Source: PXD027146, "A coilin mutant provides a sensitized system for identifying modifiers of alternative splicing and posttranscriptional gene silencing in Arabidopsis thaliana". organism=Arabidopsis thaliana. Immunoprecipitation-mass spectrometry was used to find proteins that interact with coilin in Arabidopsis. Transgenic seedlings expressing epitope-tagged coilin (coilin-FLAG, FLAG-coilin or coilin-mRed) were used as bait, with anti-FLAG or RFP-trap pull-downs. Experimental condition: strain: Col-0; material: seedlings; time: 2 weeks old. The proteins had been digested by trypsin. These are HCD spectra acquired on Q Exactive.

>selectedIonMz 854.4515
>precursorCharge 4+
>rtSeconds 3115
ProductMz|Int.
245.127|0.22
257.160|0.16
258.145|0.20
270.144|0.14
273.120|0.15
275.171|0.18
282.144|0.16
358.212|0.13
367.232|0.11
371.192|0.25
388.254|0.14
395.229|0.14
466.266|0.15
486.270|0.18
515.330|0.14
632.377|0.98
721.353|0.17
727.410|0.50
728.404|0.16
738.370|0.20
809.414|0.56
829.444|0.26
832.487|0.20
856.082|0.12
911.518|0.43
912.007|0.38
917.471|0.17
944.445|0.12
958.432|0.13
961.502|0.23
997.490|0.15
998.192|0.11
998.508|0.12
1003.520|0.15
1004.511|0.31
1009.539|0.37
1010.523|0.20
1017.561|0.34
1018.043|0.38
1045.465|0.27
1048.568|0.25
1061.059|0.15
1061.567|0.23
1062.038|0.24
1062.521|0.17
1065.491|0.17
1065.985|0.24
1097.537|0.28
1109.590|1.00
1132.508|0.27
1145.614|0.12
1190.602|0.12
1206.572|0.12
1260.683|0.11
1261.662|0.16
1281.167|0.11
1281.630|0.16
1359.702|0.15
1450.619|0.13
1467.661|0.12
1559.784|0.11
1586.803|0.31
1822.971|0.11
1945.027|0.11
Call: TVSTPPSIATGNAPSPDYRVEILSESLPFIQK
Match confidence: good, 90%
Modified residues: none
Molecular formula: C153H244N38O50
Calculated monoisotopic mass: 3413.7719 Da
Mass error: +1.5 ppm
Intensity explained: 46%
Backbone bonds with an ion: 11 of 31
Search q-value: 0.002
Measured neutral mass: 3413.777 Da
Residues whose order the peaks leave open: T1-T4, P5-A9, T10-A13, P16-D17, Y18-L23, S24-E25, S26-L27, P28-F29, Q31-K32
Explained peaks: 257.16 (y2-H2O), 258.15 (y2-NH3), 270.14 (b3-H2O), 273.12 (int TGN), 275.17 (y2), 282.14 (int PPS), 358.21 (int LPF), 371.19 (b4-H2O), 388.25 (y3), 395.23 (int PPSI), 466.27 (int PPSIA), 486.27 (int PFIQ), 632.38 (y5), 832.49 (y7), 911.52 (y15++), 997.49 (b20-H2O++), 1009.54 (y28+++), 1017.56 (y17++), 1048.57 (y9), 1061.06 (y18++), 1061.57 (y18++ isotope), 1062.04 (b21-H2O++), 1062.52 (b21-NH3++), 1109.59 (y19++), 1281.17 (y23++)